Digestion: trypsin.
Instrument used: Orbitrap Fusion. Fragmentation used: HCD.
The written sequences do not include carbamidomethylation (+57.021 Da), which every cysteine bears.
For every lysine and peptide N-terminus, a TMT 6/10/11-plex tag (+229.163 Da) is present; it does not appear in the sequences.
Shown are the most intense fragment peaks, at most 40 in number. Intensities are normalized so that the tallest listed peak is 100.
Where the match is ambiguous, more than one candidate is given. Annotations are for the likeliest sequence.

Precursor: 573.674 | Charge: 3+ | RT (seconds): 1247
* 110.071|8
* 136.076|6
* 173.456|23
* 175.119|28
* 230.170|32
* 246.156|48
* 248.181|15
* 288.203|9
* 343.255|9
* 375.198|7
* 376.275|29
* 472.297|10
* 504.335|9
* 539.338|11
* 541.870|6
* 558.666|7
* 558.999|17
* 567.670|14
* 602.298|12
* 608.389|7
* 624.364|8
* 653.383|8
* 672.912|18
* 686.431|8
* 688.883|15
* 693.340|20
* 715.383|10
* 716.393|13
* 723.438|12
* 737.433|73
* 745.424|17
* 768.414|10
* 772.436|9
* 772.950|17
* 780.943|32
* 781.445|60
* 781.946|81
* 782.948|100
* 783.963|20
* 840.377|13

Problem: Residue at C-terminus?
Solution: Arginine (R)

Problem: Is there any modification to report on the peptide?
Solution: Nope.

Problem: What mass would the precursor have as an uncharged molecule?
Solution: 1718.000 Da, which is the difference m/z − 1.00728 multiplied by 3.

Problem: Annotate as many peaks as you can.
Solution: y1 = 175.119, cleaved tag = 230.170, y2 = 246.156, b1 = 343.255, y3 = 375.198, b2 = 472.297, p-18(3+) = 567.670, b7(2+) = 608.389, y9(2+) = 624.364, b8(2+) = 672.912, b4 = 686.431, y10(2+) = 688.883, b9(2+) = 737.433, b10(2+) = 772.950

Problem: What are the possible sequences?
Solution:
#1 LETLATKEEAR [confident]

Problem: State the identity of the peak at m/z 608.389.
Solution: m/z 608.389: b7(2+), the first 7 residues (LETLATK), charge 2+.

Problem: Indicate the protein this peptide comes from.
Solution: Cilia- and flagella-associated protein 100 (CFAP100, Q494V2), residues 175 to 185.

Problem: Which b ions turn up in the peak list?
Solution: b1, b2, b4, b7, b8, b9 and b10.

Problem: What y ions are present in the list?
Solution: y1, y2, y3, y9 and y10.